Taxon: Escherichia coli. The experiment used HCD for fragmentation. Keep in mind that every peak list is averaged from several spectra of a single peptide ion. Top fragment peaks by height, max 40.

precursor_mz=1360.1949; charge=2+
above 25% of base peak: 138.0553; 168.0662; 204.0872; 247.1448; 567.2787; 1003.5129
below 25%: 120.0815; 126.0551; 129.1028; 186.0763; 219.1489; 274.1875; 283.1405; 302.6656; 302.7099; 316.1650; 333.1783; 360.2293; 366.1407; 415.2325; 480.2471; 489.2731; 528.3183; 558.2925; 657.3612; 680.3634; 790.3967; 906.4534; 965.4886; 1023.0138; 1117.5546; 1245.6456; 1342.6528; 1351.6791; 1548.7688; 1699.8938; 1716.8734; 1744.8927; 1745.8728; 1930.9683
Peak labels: immonium F (120.0815), y(1)-H2O (129.1028), a(2) (219.1489), b(2) (247.1448), y(3) (333.1783), b(3) (360.2293), y(4) (480.2471), b(4) (489.2731), b(5)-H2O (558.2925), y(5) (567.2787), b(6)-H2O (657.3612), y(6) (680.3634), b(7) (790.3967), y(8) (906.4534), y(9) (1003.5129), y(19) 2+ (1023.0138), y(10) (1117.5546), y(11) (1245.6456), parent-NH3 2+ (1351.6791), y(14) (1548.7688), b(16) (1716.8734), y(16) (1744.8927), y(16) iso1 (1745.8728)
Match: FVLESVN[Deamidated]GKPVTSDKNPPEISFGEK
Chance of being right: 0.99
Close rivals: n/a
PTMs: deamidation on N7
Calculated mass: 2718.3752 Da
Explained intensity: 57%
Backbone bonds with an ion: 15 of 24